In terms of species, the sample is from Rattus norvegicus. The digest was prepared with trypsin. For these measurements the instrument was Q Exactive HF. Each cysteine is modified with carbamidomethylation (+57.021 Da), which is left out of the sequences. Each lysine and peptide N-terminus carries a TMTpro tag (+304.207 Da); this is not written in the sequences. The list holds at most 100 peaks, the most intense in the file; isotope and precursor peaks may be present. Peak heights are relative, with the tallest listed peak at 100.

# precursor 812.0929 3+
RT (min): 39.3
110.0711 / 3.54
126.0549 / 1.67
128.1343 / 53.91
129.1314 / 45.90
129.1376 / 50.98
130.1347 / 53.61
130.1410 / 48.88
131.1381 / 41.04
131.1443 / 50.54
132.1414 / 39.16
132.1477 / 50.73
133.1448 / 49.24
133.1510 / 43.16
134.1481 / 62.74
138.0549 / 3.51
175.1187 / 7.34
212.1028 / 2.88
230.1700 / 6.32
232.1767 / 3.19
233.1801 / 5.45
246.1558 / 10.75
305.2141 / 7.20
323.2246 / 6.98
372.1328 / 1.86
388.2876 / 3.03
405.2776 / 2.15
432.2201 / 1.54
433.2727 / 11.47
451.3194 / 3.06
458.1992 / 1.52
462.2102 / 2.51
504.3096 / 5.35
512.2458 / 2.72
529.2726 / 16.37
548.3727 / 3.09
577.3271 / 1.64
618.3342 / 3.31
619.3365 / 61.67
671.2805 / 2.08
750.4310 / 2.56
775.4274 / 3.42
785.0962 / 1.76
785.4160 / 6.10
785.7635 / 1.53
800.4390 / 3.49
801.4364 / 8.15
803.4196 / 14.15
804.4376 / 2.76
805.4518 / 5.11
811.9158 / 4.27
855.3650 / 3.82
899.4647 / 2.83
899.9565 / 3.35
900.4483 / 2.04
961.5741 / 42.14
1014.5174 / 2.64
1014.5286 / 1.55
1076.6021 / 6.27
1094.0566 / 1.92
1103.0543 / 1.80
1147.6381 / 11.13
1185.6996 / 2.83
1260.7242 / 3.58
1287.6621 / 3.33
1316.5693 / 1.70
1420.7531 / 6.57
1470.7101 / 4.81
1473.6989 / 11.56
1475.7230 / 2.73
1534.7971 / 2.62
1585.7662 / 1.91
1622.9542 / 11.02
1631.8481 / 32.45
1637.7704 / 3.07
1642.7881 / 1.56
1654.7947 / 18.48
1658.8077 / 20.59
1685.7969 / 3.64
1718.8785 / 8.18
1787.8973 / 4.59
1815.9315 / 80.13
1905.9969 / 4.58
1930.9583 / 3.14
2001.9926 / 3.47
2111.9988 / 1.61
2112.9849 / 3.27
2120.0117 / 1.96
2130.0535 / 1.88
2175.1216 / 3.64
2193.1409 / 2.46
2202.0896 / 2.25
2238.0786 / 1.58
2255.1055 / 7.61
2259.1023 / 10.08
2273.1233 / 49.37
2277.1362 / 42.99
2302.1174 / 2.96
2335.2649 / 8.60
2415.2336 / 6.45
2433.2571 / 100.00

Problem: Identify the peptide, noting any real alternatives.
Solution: QADPSPNCLADKPGEAR, high

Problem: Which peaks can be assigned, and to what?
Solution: 175.1187: y1, 246.1558: y2, 432.2201: y4, 529.2726: y5, 961.5741: y6, 1076.6021: y7, 1147.6381: y8, 1260.7242: y9, 1420.7531: y10, 1534.7971: y11, 1631.8481: y12, 1718.8785: y13, 1815.9315: y14, 1930.9583: y15, 2001.9926: y16, 433.2727: b1, 504.3096: b2, 619.3365: b3, 803.4196: b5, 1014.5174: b7, 1473.6989: b11, 1905.9969: b12, 512.2458: y5-17, 899.4647: y14-18^2, 785.4160: b5-18, 405.2776: a1, 775.4274: a5, 212.1028: internal-PN, 372.1328: internal-PNC, 671.2805: internal-PNCLAD, 305.2141: intact tag, 128.1343: reporter, 129.1314: reporter, 129.1376: reporter, 130.1347: reporter, 130.1410: reporter, 131.1381: reporter, 131.1443: reporter, 132.1414: reporter, 132.1477: reporter, 133.1448: reporter, 133.1510: reporter, 134.1481: reporter

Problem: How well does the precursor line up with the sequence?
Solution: Compared with the calculated m/z (812.0929), the error amounts to 0.0 ppm.